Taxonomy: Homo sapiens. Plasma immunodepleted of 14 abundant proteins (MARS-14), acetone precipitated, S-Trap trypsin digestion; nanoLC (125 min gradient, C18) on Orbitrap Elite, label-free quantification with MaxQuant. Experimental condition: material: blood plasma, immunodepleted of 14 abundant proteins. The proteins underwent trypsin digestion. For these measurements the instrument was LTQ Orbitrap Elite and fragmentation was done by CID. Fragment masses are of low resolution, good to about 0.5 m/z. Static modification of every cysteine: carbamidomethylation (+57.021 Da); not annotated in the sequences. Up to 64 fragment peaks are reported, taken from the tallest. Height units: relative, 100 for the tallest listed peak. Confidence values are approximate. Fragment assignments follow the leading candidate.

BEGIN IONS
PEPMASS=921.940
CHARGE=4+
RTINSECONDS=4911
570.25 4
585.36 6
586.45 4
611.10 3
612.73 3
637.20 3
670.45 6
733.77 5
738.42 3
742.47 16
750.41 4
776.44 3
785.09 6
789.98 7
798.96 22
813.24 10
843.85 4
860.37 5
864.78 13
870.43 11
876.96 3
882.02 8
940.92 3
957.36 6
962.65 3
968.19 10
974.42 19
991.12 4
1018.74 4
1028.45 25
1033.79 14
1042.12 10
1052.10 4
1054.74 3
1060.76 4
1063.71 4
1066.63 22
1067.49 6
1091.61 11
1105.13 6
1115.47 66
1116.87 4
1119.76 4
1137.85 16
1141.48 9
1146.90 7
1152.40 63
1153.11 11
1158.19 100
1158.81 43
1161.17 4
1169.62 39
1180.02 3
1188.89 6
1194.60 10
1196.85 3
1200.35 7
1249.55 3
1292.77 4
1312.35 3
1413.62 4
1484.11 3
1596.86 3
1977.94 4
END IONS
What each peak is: {"585.36": "b5-H2O", "813.24": "y15++", "870.43": "y16++", "968.19": "y27-H2O+++ or y27-NH3+++", "1028.45": "y28+++", "1033.79": "b27+++ or y19-NH3++", "1042.12": "y19++", "1063.71": "y11", "1066.63": "y29+++", "1091.61": "y20++", "1115.47": "y30+++", "1137.85": "b30+++", "1158.19": "y31+++", "1292.77": "y24++", "1413.62": "b24++"}
Candidates, best first:
- NVQFNYPHTSVTDVTQNNFHN(deam)YFGGSEIVVAGK: 40%
- NVQFNYPHTSVTDVTQNN(deam)FHNYFGGSEIVVAGK: 35%
- NVQFNYPHTSVTDVTQN(deam)NFHNYFGGSEIVVAGK: 10%
Localization is not certain.
Protein: Inter-alpha-trypsin inhibitor heavy chain H2 (ITIH2, P19823)
Protein positions: 500-532
Measured neutral mass: 3683.731 Da